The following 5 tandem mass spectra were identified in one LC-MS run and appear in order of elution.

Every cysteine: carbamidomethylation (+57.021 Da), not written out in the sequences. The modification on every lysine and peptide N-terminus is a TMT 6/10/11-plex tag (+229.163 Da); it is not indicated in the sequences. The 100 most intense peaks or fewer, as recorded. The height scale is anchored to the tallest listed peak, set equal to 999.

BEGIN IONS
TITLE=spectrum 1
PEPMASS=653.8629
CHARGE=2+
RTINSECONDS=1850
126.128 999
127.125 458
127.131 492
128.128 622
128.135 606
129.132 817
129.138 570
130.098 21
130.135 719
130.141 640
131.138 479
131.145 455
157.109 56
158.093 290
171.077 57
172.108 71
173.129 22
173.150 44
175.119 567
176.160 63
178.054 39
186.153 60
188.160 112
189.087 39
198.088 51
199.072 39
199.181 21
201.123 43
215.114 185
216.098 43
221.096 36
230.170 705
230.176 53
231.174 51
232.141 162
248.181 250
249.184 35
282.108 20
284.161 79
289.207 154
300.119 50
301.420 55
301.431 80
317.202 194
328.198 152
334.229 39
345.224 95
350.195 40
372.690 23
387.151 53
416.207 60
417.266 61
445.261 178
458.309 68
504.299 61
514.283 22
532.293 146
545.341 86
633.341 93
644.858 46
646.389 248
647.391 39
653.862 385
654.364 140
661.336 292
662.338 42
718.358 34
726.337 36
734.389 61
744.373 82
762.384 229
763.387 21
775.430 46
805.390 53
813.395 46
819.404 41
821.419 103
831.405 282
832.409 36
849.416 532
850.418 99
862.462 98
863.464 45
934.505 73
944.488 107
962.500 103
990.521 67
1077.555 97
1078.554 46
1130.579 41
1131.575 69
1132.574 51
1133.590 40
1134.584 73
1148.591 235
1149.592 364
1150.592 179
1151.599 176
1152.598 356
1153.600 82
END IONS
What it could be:
* SQSETSLLGR (confidence 0.99)
Identified fragments:
m/z 126.128: reporter
m/z 127.125: reporter
m/z 127.131: reporter
m/z 128.128: reporter
m/z 128.135: reporter
m/z 129.132: reporter
m/z 129.138: reporter
m/z 130.135: reporter
m/z 130.141: reporter
m/z 131.138: reporter
m/z 131.145: reporter
m/z 157.109: y1-H2O+
m/z 158.093: y1-NH3+
m/z 171.077: int TS-H2O
m/z 173.129: int SL-CO
m/z 175.119: y1+
m/z 189.087: int TS
m/z 198.088: int QS-H2O
m/z 201.123: int SL
m/z 215.114: y2-NH3+
m/z 216.098: int QS
m/z 230.170: intact tag
m/z 231.174: intact tag isotope
m/z 232.141: y2+
m/z 289.207: a1+
m/z 317.202: b1+
m/z 328.198: y3-NH3+
m/z 345.224: y3+
m/z 417.266: a2+
m/z 445.261: b2+
m/z 458.309: y4+
m/z 504.299: a3+
m/z 514.283: b3-H2O+
m/z 532.293: b3+
m/z 545.341: y5+
m/z 633.341: a4+
m/z 644.858: precursor-H2O++
m/z 646.389: y6+
m/z 647.391: y6+ isotope
m/z 653.862: precursor++
m/z 654.364: precursor++ isotope
m/z 661.336: b4+
m/z 662.338: b4+ isotope
m/z 734.389: a5+
m/z 744.373: b5-H2O+
m/z 762.384: b5+
m/z 763.387: b5+ isotope
m/z 775.430: y7+
m/z 821.419: a6+
m/z 831.405: b6-H2O+
m/z 832.409: b6-H2O+ isotope
m/z 849.416: b6+
m/z 850.418: b6+ isotope
m/z 862.462: y8+
m/z 863.464: y8+ isotope
m/z 934.505: a7+
m/z 944.488: b7-H2O+
m/z 962.500: b7+
m/z 990.521: y9+

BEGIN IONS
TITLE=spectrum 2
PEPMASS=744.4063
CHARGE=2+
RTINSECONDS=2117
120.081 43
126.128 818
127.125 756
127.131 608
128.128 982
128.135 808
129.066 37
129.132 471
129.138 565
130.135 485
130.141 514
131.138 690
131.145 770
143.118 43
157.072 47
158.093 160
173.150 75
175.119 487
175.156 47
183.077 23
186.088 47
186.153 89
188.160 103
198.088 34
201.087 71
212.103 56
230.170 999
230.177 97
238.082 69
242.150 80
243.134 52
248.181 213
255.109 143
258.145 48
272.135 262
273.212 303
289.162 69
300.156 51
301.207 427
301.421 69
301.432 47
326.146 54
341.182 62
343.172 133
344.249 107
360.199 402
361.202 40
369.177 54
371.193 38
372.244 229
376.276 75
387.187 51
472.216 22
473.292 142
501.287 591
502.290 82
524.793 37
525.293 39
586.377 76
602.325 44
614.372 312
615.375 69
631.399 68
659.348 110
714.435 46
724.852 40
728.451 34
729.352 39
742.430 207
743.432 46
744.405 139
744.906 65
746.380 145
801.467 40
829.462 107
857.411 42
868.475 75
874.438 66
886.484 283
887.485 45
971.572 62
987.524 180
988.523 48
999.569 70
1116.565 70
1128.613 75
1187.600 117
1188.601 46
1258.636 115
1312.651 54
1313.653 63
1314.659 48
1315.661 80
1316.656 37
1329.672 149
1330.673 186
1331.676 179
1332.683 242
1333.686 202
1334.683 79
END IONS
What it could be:
* AAELQSGLEANR (confidence 0.99)
Identified fragments:
m/z 126.128: reporter
m/z 127.125: reporter
m/z 127.131: reporter
m/z 128.128: reporter
m/z 128.135: reporter
m/z 129.132: reporter
m/z 129.138: reporter
m/z 130.135: reporter
m/z 130.141: reporter
m/z 131.138: reporter
m/z 131.145: reporter
m/z 158.093: y1-NH3+
m/z 175.119: y1+
m/z 183.077: int AE-H2O
m/z 186.088: int AN
m/z 201.087: int AE
m/z 230.170: intact tag
m/z 242.150: int LQ
m/z 243.134: int EL
m/z 258.145: int SGL
m/z 272.135: y2-NH3+
m/z 273.212: a1+
m/z 289.162: y2+
m/z 300.156: int GLE
m/z 301.207: b1+
m/z 343.172: y3-NH3+
m/z 344.249: a2+
m/z 360.199: y3+
m/z 361.202: y3+ isotope
m/z 371.193: int ELQ
m/z 372.244: b2+
m/z 387.187: int SGLE
m/z 472.216: y4-NH3+
m/z 473.292: a3+
m/z 501.287: b3+
m/z 502.290: b3+ isotope
m/z 586.377: a4+
m/z 602.325: y5+
m/z 614.372: b4+
m/z 615.375: b4+ isotope
m/z 659.348: y6+
m/z 714.435: a5+
m/z 729.352: y7-NH3+
m/z 742.430: b5+
m/z 743.432: b5+ isotope
m/z 744.405: precursor++
m/z 744.906: precursor++ isotope
m/z 746.380: y7+
m/z 801.467: a6+
m/z 829.462: b6+
m/z 857.411: y8-NH3+
m/z 868.475: b7-H2O+
m/z 874.438: y8+
m/z 886.484: b7+
m/z 887.485: b7+ isotope
m/z 971.572: a8+
m/z 987.524: y9+
m/z 988.523: y9+ isotope
m/z 999.569: b8+
m/z 1116.565: y10+
m/z 1128.613: b9+
m/z 1187.600: y11+
m/z 1188.601: y11+ isotope

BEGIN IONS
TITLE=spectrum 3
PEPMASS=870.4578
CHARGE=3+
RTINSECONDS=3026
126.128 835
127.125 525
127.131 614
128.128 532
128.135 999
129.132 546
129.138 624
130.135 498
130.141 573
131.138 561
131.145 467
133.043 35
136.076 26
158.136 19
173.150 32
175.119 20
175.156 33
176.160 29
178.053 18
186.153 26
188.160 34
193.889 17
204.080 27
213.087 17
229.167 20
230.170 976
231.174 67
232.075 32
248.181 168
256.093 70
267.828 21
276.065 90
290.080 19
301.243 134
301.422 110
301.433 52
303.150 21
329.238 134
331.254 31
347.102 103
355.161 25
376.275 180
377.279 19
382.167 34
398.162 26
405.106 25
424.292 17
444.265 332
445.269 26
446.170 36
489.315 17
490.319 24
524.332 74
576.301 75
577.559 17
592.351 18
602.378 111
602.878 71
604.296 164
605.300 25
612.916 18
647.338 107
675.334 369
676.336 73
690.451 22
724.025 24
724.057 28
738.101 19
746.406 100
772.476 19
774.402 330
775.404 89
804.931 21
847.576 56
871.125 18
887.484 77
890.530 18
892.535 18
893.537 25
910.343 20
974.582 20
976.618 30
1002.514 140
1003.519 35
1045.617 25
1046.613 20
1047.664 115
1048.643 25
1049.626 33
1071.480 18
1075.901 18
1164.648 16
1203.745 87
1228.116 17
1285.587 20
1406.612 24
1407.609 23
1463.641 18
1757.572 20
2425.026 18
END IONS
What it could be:
* VDCAVLDCEDGVAENKK (confidence 0.99)
Identified fragments:
m/z 126.128: reporter
m/z 127.125: reporter
m/z 127.131: reporter
m/z 128.128: reporter
m/z 128.135: reporter
m/z 129.132: reporter
m/z 129.138: reporter
m/z 130.135: reporter
m/z 130.141: reporter
m/z 131.138: reporter
m/z 131.145: reporter
m/z 133.043: immonium C(cam)
m/z 204.080: int CA-CO
m/z 230.170: intact tag
m/z 231.174: intact tag isotope
m/z 232.075: int CA
m/z 276.065: int DC
m/z 290.080: int CE
m/z 301.243: a1+
m/z 329.238: b1+
m/z 347.102: int DCA
m/z 376.275: y1+
m/z 377.279: y1+ isotope
m/z 405.106: int DCE
m/z 424.292: y3++
m/z 444.265: b2+
m/z 445.269: b2+ isotope
m/z 446.170: int DCAV
m/z 524.332: y5++
m/z 576.301: a3+
m/z 602.378: y7++
m/z 602.878: y7++ isotope
m/z 604.296: b3+
m/z 605.300: b3+ isotope
m/z 647.338: a4+
m/z 675.334: b4+
m/z 676.336: b4+ isotope
m/z 746.406: a5+
m/z 774.402: b5+
m/z 775.404: b5+ isotope
m/z 847.576: y3+
m/z 887.484: b6+
m/z 976.618: y4+
m/z 1002.514: b7+
m/z 1003.519: b7+ isotope
m/z 1047.664: y5+
m/z 1203.745: y7+
m/z 1406.612: b10+
m/z 1407.609: b10+ isotope
m/z 1463.641: b11+

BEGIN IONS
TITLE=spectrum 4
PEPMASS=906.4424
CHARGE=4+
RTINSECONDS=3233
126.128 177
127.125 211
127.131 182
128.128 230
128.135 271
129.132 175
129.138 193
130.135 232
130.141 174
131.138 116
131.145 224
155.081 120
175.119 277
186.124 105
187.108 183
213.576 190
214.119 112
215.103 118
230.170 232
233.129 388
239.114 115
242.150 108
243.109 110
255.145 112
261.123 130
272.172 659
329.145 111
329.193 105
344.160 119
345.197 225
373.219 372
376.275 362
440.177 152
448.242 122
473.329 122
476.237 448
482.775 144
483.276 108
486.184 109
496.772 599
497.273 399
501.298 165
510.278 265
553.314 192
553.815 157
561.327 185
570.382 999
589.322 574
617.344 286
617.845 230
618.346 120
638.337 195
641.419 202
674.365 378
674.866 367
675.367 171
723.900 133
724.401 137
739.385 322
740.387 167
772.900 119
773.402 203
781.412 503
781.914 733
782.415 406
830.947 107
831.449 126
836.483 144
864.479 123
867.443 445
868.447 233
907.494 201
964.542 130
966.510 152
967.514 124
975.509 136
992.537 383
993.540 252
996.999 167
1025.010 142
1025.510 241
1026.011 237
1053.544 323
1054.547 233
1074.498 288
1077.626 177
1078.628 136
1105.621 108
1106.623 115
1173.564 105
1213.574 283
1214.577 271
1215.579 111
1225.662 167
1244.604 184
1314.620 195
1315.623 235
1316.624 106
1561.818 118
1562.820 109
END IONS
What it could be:
* RDYSLQIQNVDVTDDGPYTCSVQTQHTPR (confidence 0.99)
Identified fragments:
m/z 126.128: reporter
m/z 127.125: reporter
m/z 127.131: reporter
m/z 128.128: reporter
m/z 128.135: reporter
m/z 129.132: reporter
m/z 129.138: reporter
m/z 130.135: reporter
m/z 130.141: reporter
m/z 131.138: reporter
m/z 131.145: reporter
m/z 155.081: int GP
m/z 175.119: y1+
m/z 186.124: int NV-CO
m/z 187.108: int SV
m/z 214.119: int NV
m/z 215.103: int VD
m/z 230.170: intact tag
m/z 233.129: int PY-CO
m/z 239.114: int HT
m/z 242.150: b2-H2O++
m/z 243.109: int QN
m/z 255.145: y2-NH3+
m/z 261.123: int PY
m/z 272.172: y2+
m/z 329.145: int NVD
m/z 373.219: y3+
m/z 496.772: b6++
m/z 497.273: b6++ isotope
m/z 501.298: b2+
m/z 510.278: y4+
m/z 553.314: b7++
m/z 553.815: b7++ isotope
m/z 617.344: b8++
m/z 617.845: b8++ isotope
m/z 618.346: b8++ 2nd isotope
m/z 638.337: y5+
m/z 674.365: b9++
m/z 674.866: b9++ isotope
m/z 675.367: b9++ 2nd isotope
m/z 723.900: b10++
m/z 724.401: b10++ isotope
m/z 739.385: y6+
m/z 740.387: y6+ isotope
m/z 772.900: b11-NH3++
m/z 773.402: b11-NH3++ isotope
m/z 781.412: b11++
m/z 781.914: b11++ isotope
m/z 782.415: b11++ 2nd isotope
m/z 830.947: b12++
m/z 831.449: b12++ isotope
m/z 836.483: a5+
m/z 864.479: b5+
m/z 867.443: y7+
m/z 868.447: y7+ isotope
m/z 964.542: a6+
m/z 966.510: y8+
m/z 967.514: y8+ isotope
m/z 975.509: b6-NH3+
m/z 992.537: b6+
m/z 993.540: b6+ isotope
m/z 1025.010: b16++
m/z 1025.510: b16++ isotope
m/z 1026.011: b16++ 2nd isotope
m/z 1053.544: y9+
m/z 1054.547: y9+ isotope
m/z 1077.626: a7+
m/z 1078.628: a7+ isotope
m/z 1105.621: b7+
m/z 1106.623: b7+ isotope
m/z 1213.574: y10+
m/z 1214.577: y10+ isotope
m/z 1215.579: y10+ 2nd isotope
m/z 1314.620: y11+
m/z 1315.623: y11+ isotope
m/z 1316.624: y11+ 2nd isotope
m/z 1561.818: b11+
m/z 1562.820: b11+ isotope

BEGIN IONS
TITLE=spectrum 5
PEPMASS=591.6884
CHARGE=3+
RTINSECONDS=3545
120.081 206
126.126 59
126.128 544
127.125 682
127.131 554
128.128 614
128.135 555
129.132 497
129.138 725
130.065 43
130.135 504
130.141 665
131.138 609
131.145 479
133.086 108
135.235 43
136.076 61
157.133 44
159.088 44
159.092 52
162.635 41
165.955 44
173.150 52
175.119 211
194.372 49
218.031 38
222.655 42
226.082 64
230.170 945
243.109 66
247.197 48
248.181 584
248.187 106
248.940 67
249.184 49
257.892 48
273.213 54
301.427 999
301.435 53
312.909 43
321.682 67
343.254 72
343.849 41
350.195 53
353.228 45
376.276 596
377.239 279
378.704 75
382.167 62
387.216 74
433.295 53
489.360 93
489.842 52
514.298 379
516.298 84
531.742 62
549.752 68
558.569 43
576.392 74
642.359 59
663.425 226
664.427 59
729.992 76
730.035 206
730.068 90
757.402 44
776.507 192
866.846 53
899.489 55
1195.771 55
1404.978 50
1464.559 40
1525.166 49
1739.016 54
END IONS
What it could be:
* FHQNQLLSSLK (confidence 0.99)
Identified fragments:
m/z 120.081: immonium F
m/z 126.126: reporter
m/z 126.128: reporter
m/z 127.125: reporter
m/z 127.131: reporter
m/z 128.128: reporter
m/z 128.135: reporter
m/z 129.132: reporter
m/z 129.138: reporter
m/z 130.135: reporter
m/z 130.141: reporter
m/z 131.138: reporter
m/z 131.145: reporter
m/z 230.170: intact tag
m/z 321.682: b3++
m/z 376.276: y1+
m/z 377.239: b1+
m/z 378.704: b4++
m/z 489.360: y2+
m/z 514.298: b2+
m/z 576.392: y3+
m/z 642.359: b3+
m/z 663.425: y4+
m/z 664.427: y4+ isotope
m/z 776.507: y5+

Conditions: The sample was sourced from Mus musculus. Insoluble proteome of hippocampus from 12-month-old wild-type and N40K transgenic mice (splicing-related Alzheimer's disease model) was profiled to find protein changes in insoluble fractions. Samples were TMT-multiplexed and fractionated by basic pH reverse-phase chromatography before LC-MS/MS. Experimental condition: run type: fraction series; material: hippocampus; time: 12 months of age; extract: RIPA-insoluble fraction (8 M urea, 2% SDS); tmt mix: wild type and N40K transgenic; fraction: 32. The digest was prepared with trypsin. Acquisition details: instrument Q Exactive HF, fragmentation HCD.